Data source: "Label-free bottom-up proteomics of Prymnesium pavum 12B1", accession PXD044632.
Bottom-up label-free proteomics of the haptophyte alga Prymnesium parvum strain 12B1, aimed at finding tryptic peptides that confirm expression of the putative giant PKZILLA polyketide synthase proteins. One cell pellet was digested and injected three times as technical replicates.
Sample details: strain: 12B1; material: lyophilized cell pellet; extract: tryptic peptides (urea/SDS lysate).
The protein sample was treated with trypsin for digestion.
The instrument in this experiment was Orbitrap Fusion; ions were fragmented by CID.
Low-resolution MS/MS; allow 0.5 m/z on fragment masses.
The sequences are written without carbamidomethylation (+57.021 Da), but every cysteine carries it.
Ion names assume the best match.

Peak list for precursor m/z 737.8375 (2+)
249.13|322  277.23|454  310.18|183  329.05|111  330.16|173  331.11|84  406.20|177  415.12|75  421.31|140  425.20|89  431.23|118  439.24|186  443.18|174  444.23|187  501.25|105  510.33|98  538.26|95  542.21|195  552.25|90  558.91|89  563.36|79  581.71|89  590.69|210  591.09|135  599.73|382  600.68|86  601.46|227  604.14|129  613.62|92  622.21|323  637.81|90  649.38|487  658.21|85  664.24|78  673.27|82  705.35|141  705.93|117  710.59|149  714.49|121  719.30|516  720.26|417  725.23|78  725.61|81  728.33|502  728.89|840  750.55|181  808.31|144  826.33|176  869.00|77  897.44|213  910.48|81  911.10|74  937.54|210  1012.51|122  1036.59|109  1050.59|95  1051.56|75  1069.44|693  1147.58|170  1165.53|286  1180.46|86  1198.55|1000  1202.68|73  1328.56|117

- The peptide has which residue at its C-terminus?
  Lysine [K].

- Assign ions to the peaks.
  a2: 249.13
b2: 277.23
y2: 310.18
b3: 406.20
y3-18: 421.31
y3: 439.24
y4: 552.25
y10(2+): 599.73
y5: 649.38
b6: 725.23
precursor-18(2+): 728.89
y6: 750.55
b7-18: 808.31
b7: 826.33
y7: 897.44
y8: 1012.51
b9: 1036.59
y9: 1069.44
b10-18: 1147.58
b10: 1165.53
y10: 1198.55
b11: 1328.56

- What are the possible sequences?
  YIEGDM[Oxidation]TPIEYK
Certainty: 99%
Also possible: -

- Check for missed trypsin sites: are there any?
  None.

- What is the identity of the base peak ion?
  The annotation at m/z 1198.55 is y10, which stands for the last 10 residues (EGDMTPIEYK), charge 1+.

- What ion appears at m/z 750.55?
  Identity of m/z 750.55: y6 - the last 6 residues (TPIEYK), charge 1+.